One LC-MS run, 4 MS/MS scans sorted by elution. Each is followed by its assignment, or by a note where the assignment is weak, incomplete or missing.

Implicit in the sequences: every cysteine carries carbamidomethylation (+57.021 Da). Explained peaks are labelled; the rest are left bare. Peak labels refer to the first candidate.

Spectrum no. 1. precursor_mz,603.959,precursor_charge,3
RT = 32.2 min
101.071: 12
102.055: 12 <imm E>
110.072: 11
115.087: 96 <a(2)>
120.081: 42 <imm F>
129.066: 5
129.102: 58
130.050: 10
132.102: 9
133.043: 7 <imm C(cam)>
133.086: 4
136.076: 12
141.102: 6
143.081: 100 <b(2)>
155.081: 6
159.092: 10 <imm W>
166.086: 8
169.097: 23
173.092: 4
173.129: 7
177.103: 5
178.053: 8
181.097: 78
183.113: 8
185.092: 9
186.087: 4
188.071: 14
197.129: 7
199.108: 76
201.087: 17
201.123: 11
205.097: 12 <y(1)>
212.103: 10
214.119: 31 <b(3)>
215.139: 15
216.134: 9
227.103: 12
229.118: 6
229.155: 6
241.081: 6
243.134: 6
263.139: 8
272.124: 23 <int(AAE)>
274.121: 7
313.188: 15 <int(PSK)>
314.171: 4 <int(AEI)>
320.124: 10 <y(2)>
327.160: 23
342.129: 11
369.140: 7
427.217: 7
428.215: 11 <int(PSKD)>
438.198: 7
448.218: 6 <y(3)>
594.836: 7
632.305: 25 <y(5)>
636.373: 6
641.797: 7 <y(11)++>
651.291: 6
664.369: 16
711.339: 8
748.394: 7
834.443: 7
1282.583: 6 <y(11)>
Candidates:
* AAAAEICASKGFPSKDW selected as M+1, probability 90%
Formula: C80H121N21O25S
Calculated monoisotopic mass: 1807.8563 Da
Order not shown by the fragments: A4-I6, C7-F12, P13-S14

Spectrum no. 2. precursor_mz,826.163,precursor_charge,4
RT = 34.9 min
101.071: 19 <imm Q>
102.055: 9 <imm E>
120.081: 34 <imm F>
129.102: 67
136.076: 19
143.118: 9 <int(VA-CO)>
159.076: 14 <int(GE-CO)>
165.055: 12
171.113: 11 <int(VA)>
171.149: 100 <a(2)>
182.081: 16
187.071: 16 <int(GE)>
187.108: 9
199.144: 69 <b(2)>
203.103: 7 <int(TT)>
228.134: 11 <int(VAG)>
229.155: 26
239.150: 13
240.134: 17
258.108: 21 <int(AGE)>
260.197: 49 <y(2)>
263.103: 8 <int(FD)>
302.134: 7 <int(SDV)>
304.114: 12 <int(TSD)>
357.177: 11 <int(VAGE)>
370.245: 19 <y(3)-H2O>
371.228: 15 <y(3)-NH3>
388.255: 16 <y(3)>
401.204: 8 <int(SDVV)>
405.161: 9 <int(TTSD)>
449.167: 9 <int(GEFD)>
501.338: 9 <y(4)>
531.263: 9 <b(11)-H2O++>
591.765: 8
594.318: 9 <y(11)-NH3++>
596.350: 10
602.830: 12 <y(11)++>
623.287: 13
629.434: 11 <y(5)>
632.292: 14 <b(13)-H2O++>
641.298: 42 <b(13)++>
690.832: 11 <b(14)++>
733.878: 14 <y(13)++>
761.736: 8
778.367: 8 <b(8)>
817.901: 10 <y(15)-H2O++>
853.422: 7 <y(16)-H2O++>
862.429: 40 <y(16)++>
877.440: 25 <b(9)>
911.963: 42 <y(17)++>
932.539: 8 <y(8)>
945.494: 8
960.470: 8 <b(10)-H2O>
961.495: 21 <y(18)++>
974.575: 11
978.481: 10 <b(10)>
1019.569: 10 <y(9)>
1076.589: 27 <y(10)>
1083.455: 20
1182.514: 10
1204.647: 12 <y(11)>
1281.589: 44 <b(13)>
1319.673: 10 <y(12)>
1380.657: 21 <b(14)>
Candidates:
* VVT[Dehydrated]AAHCGVTTSDVVVAGEFDQGSSSEKIQKL, probability 80%

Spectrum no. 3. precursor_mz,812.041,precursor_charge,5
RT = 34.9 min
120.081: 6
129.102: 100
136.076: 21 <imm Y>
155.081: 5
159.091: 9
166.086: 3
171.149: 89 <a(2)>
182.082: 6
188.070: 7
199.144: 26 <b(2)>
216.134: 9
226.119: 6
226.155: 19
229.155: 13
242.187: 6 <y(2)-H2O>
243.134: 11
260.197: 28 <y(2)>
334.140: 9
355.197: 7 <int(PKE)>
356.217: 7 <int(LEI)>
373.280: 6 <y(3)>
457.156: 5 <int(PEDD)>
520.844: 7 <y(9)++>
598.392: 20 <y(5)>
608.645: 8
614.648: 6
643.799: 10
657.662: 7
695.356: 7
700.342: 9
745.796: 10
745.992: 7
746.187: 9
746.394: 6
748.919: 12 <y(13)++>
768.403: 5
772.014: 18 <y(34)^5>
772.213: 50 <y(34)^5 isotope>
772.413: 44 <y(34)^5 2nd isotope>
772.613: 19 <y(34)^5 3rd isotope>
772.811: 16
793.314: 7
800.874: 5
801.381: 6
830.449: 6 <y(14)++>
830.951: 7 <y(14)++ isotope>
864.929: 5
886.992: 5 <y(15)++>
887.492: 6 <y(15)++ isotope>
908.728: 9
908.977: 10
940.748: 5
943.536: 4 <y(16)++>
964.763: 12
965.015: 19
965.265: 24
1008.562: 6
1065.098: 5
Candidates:
* VVPKEESDRSANTAINSKLEIIYPEDDSKKVPQIKL selected as M+2, probability 90%
Formula: C178H297N47O60
Calculated monoisotopic mass: 4053.1634 Da
Order not shown by the fragments: P3-E20, P24-D27, S28-V31, P32-Q33, K35-L36

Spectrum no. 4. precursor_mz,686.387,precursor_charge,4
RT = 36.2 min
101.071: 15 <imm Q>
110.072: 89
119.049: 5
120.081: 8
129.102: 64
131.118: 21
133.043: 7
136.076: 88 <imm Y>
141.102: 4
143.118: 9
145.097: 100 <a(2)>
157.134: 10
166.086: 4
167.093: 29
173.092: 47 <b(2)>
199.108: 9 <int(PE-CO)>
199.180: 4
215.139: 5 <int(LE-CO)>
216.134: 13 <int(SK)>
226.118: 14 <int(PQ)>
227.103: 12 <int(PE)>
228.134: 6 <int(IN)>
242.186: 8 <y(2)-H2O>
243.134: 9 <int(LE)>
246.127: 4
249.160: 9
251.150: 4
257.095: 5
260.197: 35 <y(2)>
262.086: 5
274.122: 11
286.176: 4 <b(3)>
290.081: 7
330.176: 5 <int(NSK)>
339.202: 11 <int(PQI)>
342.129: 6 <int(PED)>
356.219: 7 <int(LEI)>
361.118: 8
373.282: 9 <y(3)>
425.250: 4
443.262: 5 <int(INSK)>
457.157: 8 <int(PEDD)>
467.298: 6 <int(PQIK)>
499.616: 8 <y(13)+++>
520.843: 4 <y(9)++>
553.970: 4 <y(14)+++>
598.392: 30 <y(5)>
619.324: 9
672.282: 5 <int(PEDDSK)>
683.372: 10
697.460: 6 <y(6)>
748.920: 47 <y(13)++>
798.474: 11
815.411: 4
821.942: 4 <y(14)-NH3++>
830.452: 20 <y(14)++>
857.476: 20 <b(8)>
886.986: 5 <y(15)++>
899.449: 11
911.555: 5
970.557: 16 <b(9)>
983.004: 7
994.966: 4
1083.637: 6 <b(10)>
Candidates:
* TAINSKLEIIYPEDDSKKVPQIKL, probability 90%
Formula: C124H208N30O39
Calculated monoisotopic mass: 2741.5215 Da
Order not shown by the fragments: T1-A2, N4-E8, P12-D15, S16-K18, P20-Q21, K23-L24

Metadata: Sample species: Macrostomum lignano. Footprint, tail tissue or PNA pull-down proteins reduced (DTT), alkylated (iodoacetamide), digested with trypsin, chymotrypsin, V8, LysC or LysN, ZipTip C18 cleanup; nano-HPLC C18 column coupled to Q Exactive. Sample conditions: strain: DV1; material: adhesive footprints. The proteins were cleaved with chymotrypsin. Fragmentation was carried out by HCD, with Q Exactive as the instrument.